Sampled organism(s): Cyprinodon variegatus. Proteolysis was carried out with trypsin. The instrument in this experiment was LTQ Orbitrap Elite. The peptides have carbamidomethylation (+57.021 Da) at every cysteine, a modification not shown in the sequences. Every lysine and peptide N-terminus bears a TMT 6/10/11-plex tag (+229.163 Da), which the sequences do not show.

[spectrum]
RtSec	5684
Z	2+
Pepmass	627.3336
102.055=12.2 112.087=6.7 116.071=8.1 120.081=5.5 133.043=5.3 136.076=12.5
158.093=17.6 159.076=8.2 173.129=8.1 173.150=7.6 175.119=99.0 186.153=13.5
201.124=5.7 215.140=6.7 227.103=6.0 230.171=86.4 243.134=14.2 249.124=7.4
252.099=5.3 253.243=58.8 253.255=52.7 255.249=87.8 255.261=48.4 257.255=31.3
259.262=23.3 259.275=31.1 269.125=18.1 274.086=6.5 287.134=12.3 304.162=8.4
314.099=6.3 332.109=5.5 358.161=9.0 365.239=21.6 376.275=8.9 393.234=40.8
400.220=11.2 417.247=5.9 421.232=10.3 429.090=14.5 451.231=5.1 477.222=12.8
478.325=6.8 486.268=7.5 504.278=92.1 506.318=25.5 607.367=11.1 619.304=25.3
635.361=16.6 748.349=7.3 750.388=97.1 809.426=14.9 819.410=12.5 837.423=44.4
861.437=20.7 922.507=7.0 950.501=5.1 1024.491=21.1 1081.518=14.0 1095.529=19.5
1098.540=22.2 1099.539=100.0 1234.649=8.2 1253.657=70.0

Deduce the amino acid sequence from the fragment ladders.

The 2+ precursor ion, m/z 627.3336, has neutral mass 1252.653 Da.

y series | from C-terminus | start H2O + H+ (19.018):
y1 175.119: +156.101 = R
y2 304.162: +129.043 = E
y3 417.247: +113.085 = L/I
y4 504.278: +87.031 = S
y5 619.304: +115.026 = D
y6 748.349: +129.045 = E
y7 861.437: +113.088 = L/I
Whole peptide (MH+) minus the last y ion: 392.22 = Y with the terminal +229.16

b series, read from the N-terminus, beginning at a proton (1.007):
b1 393.234: +392.227 = Y with the terminal +229.16
b2 506.318: +113.084 = L/I
b3 635.361: +129.043 = E
b4 750.388: +115.027 = D
b5 837.423: +87.035 = S
b6 950.501: +113.078 = L/I
Difference between MH+ less water and the last b ion: 285.15 = a gap (could be E + R, or V + W, in either order)

The peptide comes out as YLEDSLER, calculated mass 1252.650 Da. These steps cannot tell L from I.

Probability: 0.99
Peak assignments: 175.119 y1, 304.162 y2, 417.247 y3, 504.278 y4, 619.304 y5, 748.349 y6, 861.437 y7, 393.234 b1, 506.318 b2, 635.361 b3, 750.388 b4, 837.423 b5, 950.501 b6, 158.093 y1-NH3, 287.134 y2-NH3, 400.220 y3-NH3, 486.268 y4-H2O, 819.410 b5-H2O, 365.239 a1, 478.325 a2, 607.367 a3, 809.426 a5, 922.507 a6, 1253.657 p, 314.099 internal EDS-H2O, 332.109 internal EDS, 358.161 internal LED, 102.055 immonium E, 112.087 immonium R-NH3, 136.076 immonium Y, 230.171 whole tag